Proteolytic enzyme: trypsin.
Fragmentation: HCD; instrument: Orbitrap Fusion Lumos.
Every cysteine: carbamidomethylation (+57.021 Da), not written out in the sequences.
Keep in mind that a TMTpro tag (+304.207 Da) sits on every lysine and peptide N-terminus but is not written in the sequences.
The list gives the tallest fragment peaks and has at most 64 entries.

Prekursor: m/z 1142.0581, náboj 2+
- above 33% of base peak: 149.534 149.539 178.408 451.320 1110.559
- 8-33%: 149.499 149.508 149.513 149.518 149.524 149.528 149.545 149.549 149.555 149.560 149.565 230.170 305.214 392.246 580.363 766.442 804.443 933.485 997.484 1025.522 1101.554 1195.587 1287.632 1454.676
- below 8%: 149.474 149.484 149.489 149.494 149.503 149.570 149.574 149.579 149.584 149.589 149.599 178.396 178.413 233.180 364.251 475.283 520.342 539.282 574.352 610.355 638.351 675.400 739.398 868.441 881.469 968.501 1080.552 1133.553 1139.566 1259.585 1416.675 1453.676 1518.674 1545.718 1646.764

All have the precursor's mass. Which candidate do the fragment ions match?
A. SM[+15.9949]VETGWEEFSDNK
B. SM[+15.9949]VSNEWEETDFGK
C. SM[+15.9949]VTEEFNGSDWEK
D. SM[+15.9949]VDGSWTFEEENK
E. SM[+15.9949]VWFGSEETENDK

Best fit: C

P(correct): 99%
Fragment assignments: intact tag 305.214 | a(1) 364.251 | b(1) 392.246 | y(1) 451.320 | b(2)-CH4SO 475.283 | b(2) 539.282 | b(3)-CH4SO 574.352 | y(2) 580.363 | a(3) 610.355 | b(3) 638.351 | b(4)-CH4SO 675.400 | b(4) 739.398 | y(3) 766.442 | b(5)-CH4SO 804.443 | b(5) 868.441 | y(4) 881.469 | b(6)-CH4SO 933.485 | y(5) 968.501 | b(6) 997.484 | y(6) 1025.522 | b(7)-CH4SO 1080.552 | precursor-NH3++ 1133.553 | y(7) 1139.566 | b(11)-CH4SO 1453.676 | b(11)-CH4SO isotope 1454.676